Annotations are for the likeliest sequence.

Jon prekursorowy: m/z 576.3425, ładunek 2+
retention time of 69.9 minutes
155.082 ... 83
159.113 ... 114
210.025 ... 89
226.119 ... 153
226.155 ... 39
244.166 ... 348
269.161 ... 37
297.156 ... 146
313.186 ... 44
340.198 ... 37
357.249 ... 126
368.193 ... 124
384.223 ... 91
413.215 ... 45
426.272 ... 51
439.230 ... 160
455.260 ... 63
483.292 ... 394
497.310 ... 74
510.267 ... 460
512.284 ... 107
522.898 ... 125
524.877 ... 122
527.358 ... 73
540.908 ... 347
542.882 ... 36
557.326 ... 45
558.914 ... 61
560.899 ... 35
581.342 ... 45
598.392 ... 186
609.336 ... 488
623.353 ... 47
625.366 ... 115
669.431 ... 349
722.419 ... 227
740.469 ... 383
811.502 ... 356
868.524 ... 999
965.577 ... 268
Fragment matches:
mz,ion
244.17,y2 +PK
357.25,y3 +L
527.36,y5 +AV
598.39,y6 +A
669.43,y7 +A
740.47,y8 +A
811.50,y9 +A
868.52,y10 +G
965.58,y11 +P
483.29,y11++
226.16,y2-H2O
159.11,a2
155.08,int. PG
226.12,int. PGA
297.16,int. PGAA
313.19,int. AAAV
368.19,int. PGAAA
439.23,int. PGAAAA
Top candidate: SVPGAAAAAVLPK
Probability: 0.99
Modified residues: none; Calculated monoisotopic mass: 1150.6710 Da; Explained intensity: 61%; Species: Chlamydomonas reinhardtii

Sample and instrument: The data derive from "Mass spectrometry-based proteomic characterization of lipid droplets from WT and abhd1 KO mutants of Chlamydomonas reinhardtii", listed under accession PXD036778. Sample origin: Chlamydomonas reinhardtii. Recorded for this sample: material: isolated lipid droplets; treatment: nitrogen starvation; genotype: wild type. Digested with trypsin. MS used: Q Exactive HF.